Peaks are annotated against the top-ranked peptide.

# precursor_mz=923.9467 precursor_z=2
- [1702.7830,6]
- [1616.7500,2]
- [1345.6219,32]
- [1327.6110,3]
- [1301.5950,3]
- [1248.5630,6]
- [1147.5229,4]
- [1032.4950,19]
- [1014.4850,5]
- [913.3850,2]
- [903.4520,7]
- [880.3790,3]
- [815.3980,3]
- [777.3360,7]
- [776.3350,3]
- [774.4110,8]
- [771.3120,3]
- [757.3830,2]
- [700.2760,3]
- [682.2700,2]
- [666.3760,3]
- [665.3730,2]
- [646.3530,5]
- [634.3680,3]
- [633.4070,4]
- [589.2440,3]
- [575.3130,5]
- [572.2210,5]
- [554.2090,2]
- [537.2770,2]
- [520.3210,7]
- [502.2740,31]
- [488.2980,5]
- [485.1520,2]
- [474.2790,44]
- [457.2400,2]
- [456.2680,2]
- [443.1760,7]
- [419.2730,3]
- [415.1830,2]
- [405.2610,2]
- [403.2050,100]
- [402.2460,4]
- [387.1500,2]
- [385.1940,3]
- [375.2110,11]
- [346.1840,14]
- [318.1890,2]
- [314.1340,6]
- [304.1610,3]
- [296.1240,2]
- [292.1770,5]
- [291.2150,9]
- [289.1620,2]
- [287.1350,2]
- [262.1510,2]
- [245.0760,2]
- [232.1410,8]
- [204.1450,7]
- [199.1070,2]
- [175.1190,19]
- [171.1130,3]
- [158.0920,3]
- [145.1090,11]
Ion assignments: tag ion = 145.1090, y1-NH3 = 158.0920, int(GL) = 171.1130, y1 = 175.1190, int(PT) = 199.1070, a1 = 204.1450, b1 = 232.1410, int(DE) = 245.0760, y2-NH3 = 287.1350, b2 = 289.1620, int(PTD-H2O) = 296.1240, y2 = 304.1610, int(PTD) = 314.1340, a3 = 318.1890, b3 = 346.1840, a4 = 375.2110, b4-H2O = 385.1940, int(EEQ) = 387.1500, b4 = 403.2050, int(PTDE) = 443.1760, y4-NH3 = 457.2400, a5 = 474.2790, b5 = 502.2740, int(PTDEE) = 572.2210, y5 = 575.3130, y6 = 646.3530, int(PTDEEQ) = 700.2760, y7-NH3 = 757.3830, y7 = 774.4110, b8 = 815.3980, y8 = 903.4520, y9-H2O = 1014.4850, y9 = 1032.4950, y10 = 1147.5229, y11 = 1248.5630, y12-H2O = 1327.6110, y12 = 1345.6219
Candidates:
#1 (itraq4)-SGGGVPTDEEQATGLER, probability 0.99
PTMs: an iTRAQ 4-plex tag on the N-terminus
Measured neutral mass: 1845.879 Da
Termini: one end was not made by the enzyme
Stretches of unproven order: T13-L15

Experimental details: Biological source: Mus musculus. Experimental condition: material: sperm; itraq mix: Cmtm4 knockout and wild type. Digestion was done with trypsin. Which instrument? Q Exactive.